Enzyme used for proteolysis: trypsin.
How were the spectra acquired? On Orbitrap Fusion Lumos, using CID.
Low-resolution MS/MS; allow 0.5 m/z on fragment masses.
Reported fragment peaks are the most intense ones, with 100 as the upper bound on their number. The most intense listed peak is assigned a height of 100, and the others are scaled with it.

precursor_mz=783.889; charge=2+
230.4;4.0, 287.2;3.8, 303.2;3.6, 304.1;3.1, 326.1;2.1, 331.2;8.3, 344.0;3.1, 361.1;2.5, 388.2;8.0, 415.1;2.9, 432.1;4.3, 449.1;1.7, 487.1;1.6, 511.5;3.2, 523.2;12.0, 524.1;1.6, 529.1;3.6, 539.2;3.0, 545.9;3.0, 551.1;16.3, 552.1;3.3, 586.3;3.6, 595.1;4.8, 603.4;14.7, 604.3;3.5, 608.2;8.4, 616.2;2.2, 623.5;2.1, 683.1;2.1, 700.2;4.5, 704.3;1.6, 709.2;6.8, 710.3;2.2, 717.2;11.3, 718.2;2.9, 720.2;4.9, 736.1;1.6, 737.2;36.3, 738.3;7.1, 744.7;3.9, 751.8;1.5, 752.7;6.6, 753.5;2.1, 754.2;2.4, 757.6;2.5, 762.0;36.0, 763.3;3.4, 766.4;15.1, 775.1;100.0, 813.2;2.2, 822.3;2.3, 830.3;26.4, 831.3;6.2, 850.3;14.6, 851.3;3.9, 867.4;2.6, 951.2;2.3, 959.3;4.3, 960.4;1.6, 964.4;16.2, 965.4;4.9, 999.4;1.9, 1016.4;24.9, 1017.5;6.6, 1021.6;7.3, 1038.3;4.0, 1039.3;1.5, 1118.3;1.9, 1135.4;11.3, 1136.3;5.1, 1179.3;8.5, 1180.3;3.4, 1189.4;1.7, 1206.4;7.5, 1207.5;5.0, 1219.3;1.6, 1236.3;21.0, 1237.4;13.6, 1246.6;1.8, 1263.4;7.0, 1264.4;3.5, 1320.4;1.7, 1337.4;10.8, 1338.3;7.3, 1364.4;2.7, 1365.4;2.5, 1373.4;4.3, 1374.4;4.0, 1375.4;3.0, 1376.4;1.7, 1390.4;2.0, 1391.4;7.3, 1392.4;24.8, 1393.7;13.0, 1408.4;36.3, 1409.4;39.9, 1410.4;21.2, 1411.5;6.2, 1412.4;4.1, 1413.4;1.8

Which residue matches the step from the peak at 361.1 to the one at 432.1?
The gap comes to 71.0. The residue that fits is alanine (A), residue mass 71.0.

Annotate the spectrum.
a1 (303.2), b1 (331.2), y3-NH3 (344.0), y3 (361.1), b2 (388.2), y4-NH3 (415.1), y4 (432.1), a3 (523.2), y5-NH3 (529.1), b3 (551.1), b3 iso1 (552.1), y6 (603.4), y6 iso1 (604.3), b4 (608.2), y7-NH3 (700.2), a5 (709.2), y7 (717.2), y7 iso1 (718.2), b5 (737.2), b5 iso1 (738.3), precursor-H2O++ (775.1), a6 (822.3), y8 (830.3), y8 iso1 (831.3), b6 (850.3), b6 iso1 (851.3), y9 (959.3), y9 iso1 (960.4), b7 (964.4), b7 iso1 (965.4), y10 (1016.4), y10 iso1 (1017.5), b8 (1021.6), b9 (1135.4), b9 iso1 (1136.3), y11 (1179.3), y11 iso1 (1180.3), b10 (1206.4), b10 iso1 (1207.5), y12 (1236.3), y12 iso1 (1237.4), b11 (1263.4), b11 iso1 (1264.4), b12 (1392.4)

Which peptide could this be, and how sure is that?
1) [+229.1629]-TGYGELNGNAGER (confidence 99%)

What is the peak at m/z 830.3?
m/z 830.3 is labelled y8, which refers to the last 8 residues (LNGNAGER), charge 1+.